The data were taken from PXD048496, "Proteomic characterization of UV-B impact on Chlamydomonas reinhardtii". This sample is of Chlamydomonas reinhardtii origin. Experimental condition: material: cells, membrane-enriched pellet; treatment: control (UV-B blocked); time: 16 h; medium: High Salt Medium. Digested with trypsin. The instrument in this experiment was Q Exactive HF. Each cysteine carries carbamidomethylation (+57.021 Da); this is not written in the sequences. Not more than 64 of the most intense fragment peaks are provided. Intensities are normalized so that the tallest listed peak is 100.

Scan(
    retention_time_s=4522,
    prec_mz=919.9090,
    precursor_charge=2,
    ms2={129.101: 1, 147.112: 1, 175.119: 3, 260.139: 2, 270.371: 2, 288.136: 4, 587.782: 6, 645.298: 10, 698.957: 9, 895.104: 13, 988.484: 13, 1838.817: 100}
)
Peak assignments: 175.119 -> y1; 260.139 -> a2; 288.136 -> b2; 587.782 -> y9^2+; 645.298 -> y10^2+; 988.484 -> y7; 1838.817 -> precursor
Top candidate: TWFDDADDWLRQDR [strong]
Chemical formula: C81H111N23O27 | Protein's organism: Chlamydomonas reinhardtii | Order not fixed by the main ion series: T1-W2, F3-D4, A6-D7, D8-D13